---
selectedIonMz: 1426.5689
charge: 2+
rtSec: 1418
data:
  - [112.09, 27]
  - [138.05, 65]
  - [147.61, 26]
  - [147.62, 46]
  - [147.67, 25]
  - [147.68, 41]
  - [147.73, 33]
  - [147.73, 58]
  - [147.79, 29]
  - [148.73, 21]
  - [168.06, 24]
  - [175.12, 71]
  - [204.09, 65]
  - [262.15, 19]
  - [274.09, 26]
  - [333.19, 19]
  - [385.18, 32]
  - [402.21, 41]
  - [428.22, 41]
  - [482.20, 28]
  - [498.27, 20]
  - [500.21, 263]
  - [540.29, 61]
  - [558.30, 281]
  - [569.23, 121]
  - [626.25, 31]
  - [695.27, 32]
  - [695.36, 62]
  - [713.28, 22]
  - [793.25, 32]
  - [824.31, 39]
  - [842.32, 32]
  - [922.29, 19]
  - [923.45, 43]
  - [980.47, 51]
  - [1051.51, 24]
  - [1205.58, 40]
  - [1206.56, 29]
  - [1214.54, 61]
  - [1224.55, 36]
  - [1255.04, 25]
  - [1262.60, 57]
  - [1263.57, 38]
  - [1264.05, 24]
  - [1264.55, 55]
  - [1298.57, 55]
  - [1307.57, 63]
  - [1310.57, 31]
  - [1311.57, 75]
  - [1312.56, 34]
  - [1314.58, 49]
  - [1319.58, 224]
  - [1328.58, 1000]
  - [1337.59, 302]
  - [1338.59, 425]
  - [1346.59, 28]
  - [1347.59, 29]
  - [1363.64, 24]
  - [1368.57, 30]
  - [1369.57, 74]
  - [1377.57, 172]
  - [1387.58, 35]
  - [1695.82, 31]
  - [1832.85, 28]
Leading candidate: [Acetyl]-ADRDS[Phospho]GS[Phospho]EHGGFATGPGAGPMHPGAASR, probability 95%
Modifications: acetylation on the N-terminus, phosphorylation on S5 and phosphorylation on S7; Formula: C110H168N38O46P2S; Calculated monoisotopic mass: 2851.1171 Da; Bonds covered: 14 of 27; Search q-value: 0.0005; Taxon: Danio rerio; Order not shown by the fragments: A1-R3, S5-E8, H9-A13, P16-G17, P20-M21, P23-A25
Ion assignments:
m/z 112.09: imm(R-NH3)
m/z 175.12: y1
m/z 262.15: y2
m/z 333.19: y3
m/z 385.18: b3
m/z 482.20: b4-H2O
m/z 500.21: b4
m/z 540.29: y6-H2O
m/z 558.30: y6
m/z 569.23: b5-H3PO4
m/z 626.25: b6-H3PO4
m/z 695.36: y7
m/z 793.25: b7-H3PO4
m/z 922.29: b8-H3PO4
m/z 923.45: y9
m/z 980.47: y10
m/z 1051.51: y11
m/z 1205.58: y13
m/z 1262.60: y14
m/z 1363.64: y15
m/z 1377.57: precursor-H3PO4^2+
m/z 1832.85: y20

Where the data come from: The biological material was derived from Danio rerio. Experimental condition: material: liver; extract: IMAC phosphopeptide enrichment; tmt mix: wild type and elovl6 knockout livers. Protease for the digest: trypsin. MS instrument: Q Exactive Plus | fragmentation: HCD.